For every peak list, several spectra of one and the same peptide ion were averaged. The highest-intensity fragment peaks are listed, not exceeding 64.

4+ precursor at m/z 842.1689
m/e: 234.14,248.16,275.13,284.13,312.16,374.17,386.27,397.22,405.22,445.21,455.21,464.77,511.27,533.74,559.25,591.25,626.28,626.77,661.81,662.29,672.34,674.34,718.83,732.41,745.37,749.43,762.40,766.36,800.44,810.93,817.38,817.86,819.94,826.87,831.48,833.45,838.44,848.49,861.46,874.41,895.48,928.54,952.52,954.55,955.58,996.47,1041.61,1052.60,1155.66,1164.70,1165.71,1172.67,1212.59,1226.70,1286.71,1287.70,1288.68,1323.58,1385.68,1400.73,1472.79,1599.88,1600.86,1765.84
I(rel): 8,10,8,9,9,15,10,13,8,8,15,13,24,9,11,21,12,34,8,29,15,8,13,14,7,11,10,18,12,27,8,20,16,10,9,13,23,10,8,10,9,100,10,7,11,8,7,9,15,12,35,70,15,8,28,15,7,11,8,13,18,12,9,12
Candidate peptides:
* HHQTYVN[+0.9840]NAN[+0.9840]AALESLPEFAN[+0.9840]LPVEELITK - 45%
* HHQTYVNN[+0.9840]AN[+0.9840]AALESLPEFAN[+0.9840]LPVEELITK - 45%
* HHQTYVN[+0.9840]N[+0.9840]ANAALESLPEFAN[+0.9840]LPVEELITK - 5%
Positional isomers that this scan does not fully resolve.
From protein: Superoxide dismutase [Mn] (sodA, P00448); Position in protein: 31-60; Organism: Escherichia coli
Peak labels, assuming the first: y2 at 248.16, b2 at 275.13, internal PEF at 374.17, internal PEFA at 445.21, internal PVEE at 455.21, y8(2+) at 464.77, b9(2+) at 533.74, b10(2+) at 591.25, b11(2+) at 626.77, b12(2+) at 662.29, b13(2+) at 718.83, y6 at 732.41, b6 at 766.36, b15-H2O(2+) at 817.86, b15(2+) at 826.87, y7 at 831.48, b16-H2O(2+) at 874.41, y8 at 928.54, b18(2+) at 996.47, y9 at 1041.61, b12 at 1323.58, y14 at 1600.86, b16 at 1765.84

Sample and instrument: Sample organism: Escherichia coli. Dissociation method: HCD.